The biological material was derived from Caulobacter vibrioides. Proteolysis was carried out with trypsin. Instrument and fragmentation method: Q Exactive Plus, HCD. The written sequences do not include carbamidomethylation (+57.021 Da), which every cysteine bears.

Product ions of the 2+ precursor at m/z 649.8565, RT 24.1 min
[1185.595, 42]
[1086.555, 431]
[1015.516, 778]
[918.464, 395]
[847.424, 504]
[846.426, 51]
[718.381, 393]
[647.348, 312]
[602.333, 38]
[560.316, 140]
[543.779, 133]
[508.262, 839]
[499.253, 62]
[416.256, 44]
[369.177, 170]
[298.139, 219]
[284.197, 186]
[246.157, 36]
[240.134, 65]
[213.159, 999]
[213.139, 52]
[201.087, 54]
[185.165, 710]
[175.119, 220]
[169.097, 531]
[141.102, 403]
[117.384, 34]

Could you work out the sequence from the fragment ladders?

The precursor appears at m/z 649.8565 with charge 2+; its neutral mass is 1297.698 Da.

Reading the y ions from the C-terminus, with water plus a proton (19.018) as the start:
y1 175.119: +156.101 = R
y2 246.157: +71.038 = A
y? 560.316: +314.159 = a gap (could be K + W, in either order)
y? 647.348: +87.032 = S
y? 718.381: +71.033 = A
y? 847.424: +129.043 = E
y? 918.464: +71.040 = A
y? 1015.516: +97.052 = P
y? 1086.555: +71.039 = A
Final y -> MH+: 212.15 = a gap (could be L/I + V, in either order)

b-ion series, N-terminus onward, starting at 1.007 (a proton):
b2 213.159: +212.152 = a gap (could be L/I + V, in either order)
b3 284.197: +71.038 = A

Combined: [212.152]APAEAS[314.159]AR. These steps give only the mass of each gap.

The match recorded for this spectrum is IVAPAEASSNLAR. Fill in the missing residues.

212.152 Da is IV, whose residues add up to 212.152.
314.159 Da is SNL, whose residues add up to 314.159.
Its calculated mass is 1297.699 Da, and the precursor gives 1297.698.

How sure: 99%
Fragment matches: int(AP-28) 141.102 | int(AP) 169.097 | y1 175.119 | a2 185.165 | int(AE) 201.087 | b2 213.159 | int(APA) 240.134 | y2 246.157 | b3 284.197 | int(PAE) 298.139 | int(APAE) 369.177 | y10-18^2 499.253 | y10^2 508.262 | y11^2 543.779 | y5 560.316 | y6 647.348 | y7 718.381 | y8 847.424 | y9 918.464 | y10 1015.516 | y11 1086.555